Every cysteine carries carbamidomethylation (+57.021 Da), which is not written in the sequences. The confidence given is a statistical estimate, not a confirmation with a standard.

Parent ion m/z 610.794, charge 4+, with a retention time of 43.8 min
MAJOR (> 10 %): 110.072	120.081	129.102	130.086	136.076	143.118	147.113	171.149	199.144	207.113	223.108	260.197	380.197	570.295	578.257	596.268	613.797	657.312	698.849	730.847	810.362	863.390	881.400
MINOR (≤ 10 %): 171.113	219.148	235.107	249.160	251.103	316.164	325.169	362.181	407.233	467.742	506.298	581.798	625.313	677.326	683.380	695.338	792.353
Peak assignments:
  147.113 y1 +K
  260.197 y2 +I
  407.233 y3 +M(+15.99)
  570.295 y4 +Y
  683.380 y5 +L
  467.742 y7²⁺ +NH
  613.797 y9²⁺ +YE
  657.312 y10²⁺ +S
  730.847 y11²⁺ +F
  380.197 b3 +ELH
  596.268 b5 +SE
  695.338 b6 +V
  810.362 b7 +D
  881.400 b8 +A
  129.102 y1-H2O
  130.086 y1-NH3
  506.298 y4-CH4SO
  581.798 y9-CH4SO²⁺
  625.313 y10-CH4SO²⁺
  698.849 y11-CH4SO²⁺
  362.181 b3-H2O
  578.257 b5-H2O
  677.326 b6-H2O
  792.353 b7-H2O
  863.390 b8-H2O
  143.118 internal AV-CO
  171.113 internal AV
  207.113 internal FS-CO
  223.108 internal SY-CO
  235.107 internal FS
  251.103 internal SY
  110.072 H immonium
  120.081 F immonium
  136.076 Y immonium
Suggested sequence: ELHSEVDAVFSYENHLYM(+15.99)IK
P(correct): 99%
Chemical formula: C110H162N26O35S | Calculated mass: 2439.1417 Da | Intensity explained: 90% | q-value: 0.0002 | Organism: Salmo salar | Measured neutral mass: 2439.147 Da | Residues whose order the peaks leave open: E1-H3, S4-E5, Y12-E13, N14-H15

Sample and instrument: This one is from Salmo salar. Recorded for this sample: material: blood serum. Proteins were subjected to digestion with trypsin. Mass spectrometer: Q Exactive. Fragmentation method: HCD.